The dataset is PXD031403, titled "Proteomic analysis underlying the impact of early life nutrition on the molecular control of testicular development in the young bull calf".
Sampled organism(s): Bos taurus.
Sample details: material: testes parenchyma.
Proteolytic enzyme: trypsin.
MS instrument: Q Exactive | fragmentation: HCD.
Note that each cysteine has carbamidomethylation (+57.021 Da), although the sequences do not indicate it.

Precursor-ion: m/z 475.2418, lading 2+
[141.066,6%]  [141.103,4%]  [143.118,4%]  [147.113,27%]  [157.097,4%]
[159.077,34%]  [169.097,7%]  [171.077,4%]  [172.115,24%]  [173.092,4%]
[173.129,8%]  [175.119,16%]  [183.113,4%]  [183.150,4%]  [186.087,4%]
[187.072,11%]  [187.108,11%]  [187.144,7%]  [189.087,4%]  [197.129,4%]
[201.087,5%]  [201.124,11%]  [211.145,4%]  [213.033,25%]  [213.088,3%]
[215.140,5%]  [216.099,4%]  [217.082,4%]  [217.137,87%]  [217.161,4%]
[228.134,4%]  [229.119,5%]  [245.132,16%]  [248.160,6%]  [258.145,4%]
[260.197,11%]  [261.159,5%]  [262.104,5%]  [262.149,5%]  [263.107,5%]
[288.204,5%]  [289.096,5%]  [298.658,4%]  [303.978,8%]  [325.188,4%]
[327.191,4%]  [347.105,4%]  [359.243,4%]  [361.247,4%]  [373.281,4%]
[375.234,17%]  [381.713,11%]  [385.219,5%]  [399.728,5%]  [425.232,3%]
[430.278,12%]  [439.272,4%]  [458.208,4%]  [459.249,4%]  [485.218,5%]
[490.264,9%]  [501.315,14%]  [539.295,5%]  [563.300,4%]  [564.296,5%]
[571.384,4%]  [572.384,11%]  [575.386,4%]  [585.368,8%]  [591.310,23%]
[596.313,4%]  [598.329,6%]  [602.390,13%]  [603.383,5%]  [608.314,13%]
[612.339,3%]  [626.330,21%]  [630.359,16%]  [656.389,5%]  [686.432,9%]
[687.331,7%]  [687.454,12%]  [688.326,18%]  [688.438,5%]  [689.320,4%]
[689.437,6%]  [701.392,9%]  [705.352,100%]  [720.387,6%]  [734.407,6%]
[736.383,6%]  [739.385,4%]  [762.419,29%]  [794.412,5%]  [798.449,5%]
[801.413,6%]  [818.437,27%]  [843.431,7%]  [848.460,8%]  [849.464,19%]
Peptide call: MLNTDLSR, 0.99
Elemental formula: C38H68N12O14S | Monoisotopic mass: 948.4699 Da | Mass error: -0.9 ppm | Explained intensity: 33% | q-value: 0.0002 | Stretches of unproven order: none
Interpreted peaks: 175.119 y1, 217.137 a2, 245.132 b2, 262.149 y2, 375.234 y3, 490.264 y4, 591.310 y5, 688.326 b6, 705.352 y6, 801.413 y7-NH3, 818.437 y7